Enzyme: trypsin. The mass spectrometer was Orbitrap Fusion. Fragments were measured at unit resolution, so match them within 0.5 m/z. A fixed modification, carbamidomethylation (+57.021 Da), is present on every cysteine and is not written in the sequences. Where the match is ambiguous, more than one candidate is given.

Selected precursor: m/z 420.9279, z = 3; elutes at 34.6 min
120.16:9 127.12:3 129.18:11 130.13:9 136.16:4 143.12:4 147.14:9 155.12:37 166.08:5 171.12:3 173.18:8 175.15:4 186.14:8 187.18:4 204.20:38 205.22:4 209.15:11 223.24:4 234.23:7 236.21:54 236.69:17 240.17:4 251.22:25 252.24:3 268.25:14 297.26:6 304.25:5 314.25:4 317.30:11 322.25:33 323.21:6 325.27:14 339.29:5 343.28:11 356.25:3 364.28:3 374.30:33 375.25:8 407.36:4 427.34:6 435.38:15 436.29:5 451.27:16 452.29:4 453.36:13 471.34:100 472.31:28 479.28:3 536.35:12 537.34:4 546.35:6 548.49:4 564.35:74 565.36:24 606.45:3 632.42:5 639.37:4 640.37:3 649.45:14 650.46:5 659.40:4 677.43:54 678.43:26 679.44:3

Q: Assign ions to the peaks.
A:
147.14	y1
204.20	y2
317.30	y3
374.30	y4
471.34	y5
236.21	y5++
251.22	b2
322.25	b3
564.35	b5
677.43	b6
339.29	b6++
129.18	y1-H2O
186.14	y2-H2O
356.25	y4-H2O
453.36	y5-H2O
304.25	b3-H2O
546.35	b5-H2O
659.40	b6-H2O
223.24	a2
536.35	a5
435.38	b4 or b8-H2O++
375.25	y4 isotope
472.31	y5 isotope
565.36	b5 isotope
678.43	b6 isotope

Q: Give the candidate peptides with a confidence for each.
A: IHALELIPGIGK
Chance of being right: 99%

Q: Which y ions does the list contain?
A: y1, y2, y3, y4 and y5.